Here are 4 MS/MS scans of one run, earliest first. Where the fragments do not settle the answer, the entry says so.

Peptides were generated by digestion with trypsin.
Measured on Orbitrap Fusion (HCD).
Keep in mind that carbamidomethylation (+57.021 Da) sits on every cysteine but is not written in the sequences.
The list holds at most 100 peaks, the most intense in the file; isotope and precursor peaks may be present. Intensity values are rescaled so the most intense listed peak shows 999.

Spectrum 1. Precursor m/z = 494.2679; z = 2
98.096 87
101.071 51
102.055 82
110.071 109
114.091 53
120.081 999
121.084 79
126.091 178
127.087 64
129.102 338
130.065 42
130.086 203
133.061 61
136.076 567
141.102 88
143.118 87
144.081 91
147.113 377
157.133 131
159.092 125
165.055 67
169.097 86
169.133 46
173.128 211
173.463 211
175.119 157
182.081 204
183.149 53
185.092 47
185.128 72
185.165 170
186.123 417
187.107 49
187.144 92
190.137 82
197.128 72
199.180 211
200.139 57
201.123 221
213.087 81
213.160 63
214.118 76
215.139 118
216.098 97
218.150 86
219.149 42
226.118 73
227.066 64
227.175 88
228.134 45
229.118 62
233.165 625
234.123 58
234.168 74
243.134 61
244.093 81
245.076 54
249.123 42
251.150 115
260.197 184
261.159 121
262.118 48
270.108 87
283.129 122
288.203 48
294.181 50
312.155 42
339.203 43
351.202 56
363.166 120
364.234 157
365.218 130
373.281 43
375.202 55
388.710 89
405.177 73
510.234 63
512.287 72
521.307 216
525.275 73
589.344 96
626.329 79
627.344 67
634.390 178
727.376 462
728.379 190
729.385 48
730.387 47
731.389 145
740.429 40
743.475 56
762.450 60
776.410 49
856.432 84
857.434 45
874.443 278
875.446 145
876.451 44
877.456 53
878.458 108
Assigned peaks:
imm(F)	120.081
imm(F) 13C	121.084
y1-H2O	129.102
y1-NH3	130.086
y1	147.113
y2-H2O	200.139
y2-NH3	201.123
y2	218.150
a2	233.165
a2 13C	234.168
b2	261.159
int FTN	363.166
y3	365.218
int FTNF	510.234
y4	512.287
y5	626.329
y6	727.376
y6 13C	728.379
y6 13C2	729.385
y7-H2O	856.432
y7-H2O 13C	857.434
y7	874.443
y7 13C	875.446
y7 13C2	876.451
Top candidate: IFTNFFAK (confidence 99%)
Residues whose order the peaks leave open: none

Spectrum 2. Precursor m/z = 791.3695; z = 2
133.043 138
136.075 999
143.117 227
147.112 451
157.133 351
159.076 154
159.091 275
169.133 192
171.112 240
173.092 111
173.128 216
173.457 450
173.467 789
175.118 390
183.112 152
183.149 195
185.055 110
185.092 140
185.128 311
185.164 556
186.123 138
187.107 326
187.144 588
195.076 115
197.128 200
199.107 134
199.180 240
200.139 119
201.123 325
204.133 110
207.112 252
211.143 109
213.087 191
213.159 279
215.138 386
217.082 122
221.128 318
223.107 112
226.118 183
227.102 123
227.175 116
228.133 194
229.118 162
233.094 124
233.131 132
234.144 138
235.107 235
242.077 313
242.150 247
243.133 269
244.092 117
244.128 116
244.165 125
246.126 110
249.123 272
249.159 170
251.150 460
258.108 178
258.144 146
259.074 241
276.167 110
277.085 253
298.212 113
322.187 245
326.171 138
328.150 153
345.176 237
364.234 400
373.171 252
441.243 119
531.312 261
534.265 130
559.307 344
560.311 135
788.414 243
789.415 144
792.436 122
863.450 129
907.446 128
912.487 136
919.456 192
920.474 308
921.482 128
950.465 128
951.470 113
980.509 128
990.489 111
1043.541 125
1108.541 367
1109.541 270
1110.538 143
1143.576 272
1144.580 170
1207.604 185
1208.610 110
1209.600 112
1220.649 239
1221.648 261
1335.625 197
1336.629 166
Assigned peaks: none
Top candidate: none found

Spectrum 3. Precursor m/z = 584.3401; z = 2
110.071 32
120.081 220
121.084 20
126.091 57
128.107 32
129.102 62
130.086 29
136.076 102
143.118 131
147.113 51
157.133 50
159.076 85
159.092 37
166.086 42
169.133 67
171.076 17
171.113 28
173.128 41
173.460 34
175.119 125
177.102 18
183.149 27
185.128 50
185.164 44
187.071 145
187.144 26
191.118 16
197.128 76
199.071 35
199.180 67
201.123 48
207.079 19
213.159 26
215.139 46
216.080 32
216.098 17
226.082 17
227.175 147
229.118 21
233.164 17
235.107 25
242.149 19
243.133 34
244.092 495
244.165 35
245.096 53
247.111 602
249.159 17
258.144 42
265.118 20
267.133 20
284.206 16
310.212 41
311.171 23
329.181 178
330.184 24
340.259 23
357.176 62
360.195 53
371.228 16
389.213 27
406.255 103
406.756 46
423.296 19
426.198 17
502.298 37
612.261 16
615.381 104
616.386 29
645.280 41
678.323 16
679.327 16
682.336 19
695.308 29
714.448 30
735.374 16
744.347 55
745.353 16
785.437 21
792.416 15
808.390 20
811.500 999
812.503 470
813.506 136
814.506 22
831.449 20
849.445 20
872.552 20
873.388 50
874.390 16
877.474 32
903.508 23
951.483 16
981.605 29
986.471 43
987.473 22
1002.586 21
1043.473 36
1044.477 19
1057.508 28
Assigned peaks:
a2	159.076
y1	175.119
b2	187.071
a3	216.098
b3-H2O	226.082
int AGI	242.149
b3	244.092
b3 13C	245.096
int IPV	310.212
a4	329.181
a4 13C	330.184
b4	357.176
y7++	406.255
y7++ 13C	406.756
int IPVI	423.296
y4	502.298
y5	615.381
y5 13C	616.386
y6	714.448
y7	811.500
y7 13C	812.503
y7 13C2	813.506
y7 13C3	814.506
y9	981.605
Top candidate: DAGIPVIVIDR (confidence 95%)
Residues whose order the peaks leave open: D1-A2, V8-D10

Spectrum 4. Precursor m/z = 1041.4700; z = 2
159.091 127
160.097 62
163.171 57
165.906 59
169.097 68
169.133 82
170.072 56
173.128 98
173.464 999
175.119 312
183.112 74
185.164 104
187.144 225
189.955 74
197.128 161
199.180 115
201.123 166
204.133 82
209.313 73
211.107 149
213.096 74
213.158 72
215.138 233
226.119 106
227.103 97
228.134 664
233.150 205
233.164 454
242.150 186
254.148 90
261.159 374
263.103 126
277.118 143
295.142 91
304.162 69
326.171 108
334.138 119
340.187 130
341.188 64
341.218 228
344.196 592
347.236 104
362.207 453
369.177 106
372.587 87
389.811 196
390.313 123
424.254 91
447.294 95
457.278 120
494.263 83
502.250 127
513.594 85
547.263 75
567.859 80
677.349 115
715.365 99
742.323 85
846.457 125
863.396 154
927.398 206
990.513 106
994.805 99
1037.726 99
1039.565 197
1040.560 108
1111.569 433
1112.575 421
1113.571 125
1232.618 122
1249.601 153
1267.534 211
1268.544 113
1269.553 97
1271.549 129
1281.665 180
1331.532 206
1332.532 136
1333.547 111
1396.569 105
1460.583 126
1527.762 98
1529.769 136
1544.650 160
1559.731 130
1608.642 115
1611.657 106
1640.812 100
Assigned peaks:
y1	175.119
a2	233.164
b2	261.159
y2	304.162
int FEG	334.138
b3-H2O	344.196
b3	362.207
b4-H2O	457.278
y5	742.323
y7-CH4SO	863.396
y7	927.398
y11-CH4SO	1267.534
y11-CH4SO 13C	1268.544
y11-CH4SO 13C2	1269.553
y11	1331.532
y11 13C	1332.532
y11 13C2	1333.547
y12	1460.583
Top candidate: FITIFEGMTDNAYM(ox)QER (confidence 95%)
Residues whose order the peaks leave open: F1-I2, I4-F5, G7-D10, N11-A12, Y13-Q15